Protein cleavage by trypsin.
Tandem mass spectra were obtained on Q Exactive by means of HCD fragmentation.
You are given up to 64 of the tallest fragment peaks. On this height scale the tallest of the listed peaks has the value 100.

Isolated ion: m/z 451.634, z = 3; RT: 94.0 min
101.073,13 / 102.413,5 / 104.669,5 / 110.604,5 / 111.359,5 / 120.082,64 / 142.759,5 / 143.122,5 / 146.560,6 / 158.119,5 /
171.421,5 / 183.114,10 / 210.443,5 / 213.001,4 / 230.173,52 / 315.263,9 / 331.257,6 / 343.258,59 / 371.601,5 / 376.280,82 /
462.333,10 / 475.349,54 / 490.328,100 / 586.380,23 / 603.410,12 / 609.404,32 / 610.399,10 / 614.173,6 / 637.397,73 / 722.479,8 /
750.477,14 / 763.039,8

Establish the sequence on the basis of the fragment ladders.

With a charge of 3+, the precursor at m/z 451.634 amounts to 1351.880 Da as a neutral molecule.

From the C-terminus, the y series, with water plus one proton (19.018) as its origin:
y1 376.280: +357.262 = K(+229.16)
y2 475.349: +99.069 = V
y3 603.410: +128.061 = Q
Interval from the last y ion to the full peptide (MH+): 749.48 = a gap that fits K(+229.16) + Y, after taking off the terminal +229.16 (order open)

b ladder from the N-terminus, baseline proton = 1.007:
b1 343.258: +342.251 = L/I with the terminal +229.16
b2 490.328: +147.070 = F
b3 637.397: +147.069 = F
b4 750.477: +113.080 = L/I
Final b -> MH+ less water: 584.40 = an unread stretch

Calculated mass 1351.863 Da; matched peptide (+229.16)-LFFLQVK(+229.16). The mass differences alone cannot distinguish L from I.

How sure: 0.99
Assignments:
101.07: imm(Q)
120.08: imm(F)
230.17: whole tag
315.26: a1
343.26: b1
376.28: y1
462.33: a2
475.35: y2
490.33: b2
586.38: y3-NH3
603.41: y3
609.40: a3
637.40: b3
750.48: b4